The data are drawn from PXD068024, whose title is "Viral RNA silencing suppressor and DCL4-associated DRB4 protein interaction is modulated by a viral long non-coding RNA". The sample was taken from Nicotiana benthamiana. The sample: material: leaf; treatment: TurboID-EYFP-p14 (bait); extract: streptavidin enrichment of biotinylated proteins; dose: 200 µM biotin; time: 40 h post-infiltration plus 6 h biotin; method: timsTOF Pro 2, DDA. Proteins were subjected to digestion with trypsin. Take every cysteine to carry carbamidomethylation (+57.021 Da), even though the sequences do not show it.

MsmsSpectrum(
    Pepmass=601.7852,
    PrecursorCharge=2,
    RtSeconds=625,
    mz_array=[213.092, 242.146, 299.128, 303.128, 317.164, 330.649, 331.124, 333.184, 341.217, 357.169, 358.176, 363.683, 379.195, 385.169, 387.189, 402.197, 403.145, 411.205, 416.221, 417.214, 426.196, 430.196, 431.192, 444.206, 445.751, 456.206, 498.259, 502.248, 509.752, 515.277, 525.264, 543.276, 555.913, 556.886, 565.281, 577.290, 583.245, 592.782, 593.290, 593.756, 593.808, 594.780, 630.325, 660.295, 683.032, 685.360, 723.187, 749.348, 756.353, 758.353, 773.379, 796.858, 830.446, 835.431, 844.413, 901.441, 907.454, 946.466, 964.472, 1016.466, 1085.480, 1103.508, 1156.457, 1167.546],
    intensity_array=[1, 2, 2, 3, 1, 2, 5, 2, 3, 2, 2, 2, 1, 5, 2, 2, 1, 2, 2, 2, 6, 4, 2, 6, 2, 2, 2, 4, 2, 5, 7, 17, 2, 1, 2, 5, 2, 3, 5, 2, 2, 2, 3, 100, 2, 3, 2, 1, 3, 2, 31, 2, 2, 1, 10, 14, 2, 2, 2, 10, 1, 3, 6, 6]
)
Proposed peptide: VSDGALPDDASR
Posterior probability: 99%
Elemental formula: C48H79N15O21
Theoretical neutral mass: 1201.5575 Da
Mass error: -1.4 ppm
Explained intensity: 65%
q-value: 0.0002
From protein: Sucrose nonfermenting 4-like protein isoform X1 (LOC107779994, A0AC58SKT5)
Stretches of unproven order: P7-D9, A10-R12
Matched peaks: y6^2 = 330.649, internal SDGA = 331.124, y3 = 333.184, y7^2 = 387.189, a5 = 402.197, b5 = 430.196, y4-NH3 = 431.192, b6-H2O = 525.264, b6 = 543.276, precursor-H2O^2 = 592.782, y6 = 660.295, y7-NH3 = 756.353, y7 = 773.379, y8 = 844.413, y9 = 901.441, y10 = 1016.466, y11-H2O = 1085.480, y11 = 1103.508